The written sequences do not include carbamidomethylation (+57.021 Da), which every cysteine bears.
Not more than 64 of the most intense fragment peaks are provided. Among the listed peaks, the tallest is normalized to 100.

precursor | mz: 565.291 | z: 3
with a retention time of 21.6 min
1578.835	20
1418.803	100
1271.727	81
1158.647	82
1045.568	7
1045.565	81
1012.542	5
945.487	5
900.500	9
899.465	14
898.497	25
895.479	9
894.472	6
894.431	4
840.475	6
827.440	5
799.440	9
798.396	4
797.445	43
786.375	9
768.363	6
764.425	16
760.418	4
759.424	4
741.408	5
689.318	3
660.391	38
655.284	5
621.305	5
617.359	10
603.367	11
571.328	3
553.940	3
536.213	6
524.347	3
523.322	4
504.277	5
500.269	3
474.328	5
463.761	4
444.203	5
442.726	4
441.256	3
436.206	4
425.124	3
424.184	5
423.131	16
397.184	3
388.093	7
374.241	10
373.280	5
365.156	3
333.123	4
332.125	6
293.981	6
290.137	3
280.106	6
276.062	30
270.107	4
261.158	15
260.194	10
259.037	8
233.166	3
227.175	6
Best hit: DCFIIFTHGETLLK - very strong
Elemental formula: C78H120N18O22S; Calculated mass: 1692.8545 Da; Share of listed intensity explained: 61%; Source protein: V-type proton ATPase subunit a, Golgi isoform (STV1, P37296); Residues: 285-298
Peak annotations: 227.175 is internal-II | 233.166 is internal-FI-28 | 260.194 is y2 | 261.158 is internal-FI | 276.062 is b2 | 373.280 is y3 | 374.241 is internal-FII | 423.131 is b3 | 474.328 is y4 | 536.213 is b4 | 603.367 is y5 | 660.391 is y6 | 797.445 is y7 | 898.497 is y8 | 1045.568 is y9 | 1158.647 is y10 | 1271.727 is y11 | 1418.803 is y12 | 1578.835 is y13

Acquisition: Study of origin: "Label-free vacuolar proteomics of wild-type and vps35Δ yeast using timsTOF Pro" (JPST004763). The biological source of the sample is Saccharomyces cerevisiae. The sample: strain: BY4741; material: isolated vacuoles; genotype: vps35 deletion; time: stationary phase. Protease: trypsin. MS/MS acquired on timsTOF Pro.